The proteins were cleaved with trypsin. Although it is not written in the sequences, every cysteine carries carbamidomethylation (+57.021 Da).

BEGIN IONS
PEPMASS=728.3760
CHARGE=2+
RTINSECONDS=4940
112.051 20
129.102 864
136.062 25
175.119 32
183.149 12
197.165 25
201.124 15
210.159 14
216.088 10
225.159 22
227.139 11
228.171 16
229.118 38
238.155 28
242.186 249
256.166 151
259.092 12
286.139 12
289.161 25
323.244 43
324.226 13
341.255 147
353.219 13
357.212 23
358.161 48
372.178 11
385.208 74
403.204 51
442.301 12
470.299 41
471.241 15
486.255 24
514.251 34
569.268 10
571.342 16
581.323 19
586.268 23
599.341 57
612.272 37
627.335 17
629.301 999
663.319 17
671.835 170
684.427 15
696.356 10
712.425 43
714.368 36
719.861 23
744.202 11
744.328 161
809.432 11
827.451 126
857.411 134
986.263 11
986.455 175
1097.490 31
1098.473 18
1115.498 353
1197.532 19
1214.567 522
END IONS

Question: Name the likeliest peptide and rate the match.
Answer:
1. IKVEELDPENNR	near certain

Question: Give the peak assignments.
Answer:
- y1, 175.12
- y2, 289.16
- y3, 403.20
- y5, 629.30
- y6, 744.33
- y7, 857.41
- y8, 986.46
- y9, 1115.50
- y10, 1214.57
- y11^2+, 671.84
- b2, 242.19
- b3, 341.26
- b4, 470.30
- b5, 599.34
- b6, 712.43
- b7, 827.45
- y5-NH3, 612.27
- y9-H2O, 1097.49
- y9-NH3, 1098.47
- y10-NH3, 1197.53
- y11-NH3^2+, 663.32
- b2-NH3, 225.16
- b3-H2O, 323.24
- b3-NH3, 324.23
- a4, 442.30
- a5, 571.34
- a6, 684.43
- parent-NH3^2+, 719.86
- VE-CO internal, 201.12
- KV internal, 228.17
- VE internal, 229.12
- EE internal, 259.09
- KVE internal, 357.21
- VEE internal, 358.16
- EEL internal, 372.18
- KVEE internal, 486.26

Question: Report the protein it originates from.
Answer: Small ribosomal subunit protein bS1 (rpsA, Q99U14), residues 156 to 167.

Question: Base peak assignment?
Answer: m/z 629.301 is assigned as y5, that is, the last 5 residues (PENNR), charge 1+.

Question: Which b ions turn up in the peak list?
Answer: b2, b3, b4, b5, b6 and b7.

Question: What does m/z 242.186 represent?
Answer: The signal at m/z 242.186 corresponds to b2, namely the first 2 residues (IK), charge 1+.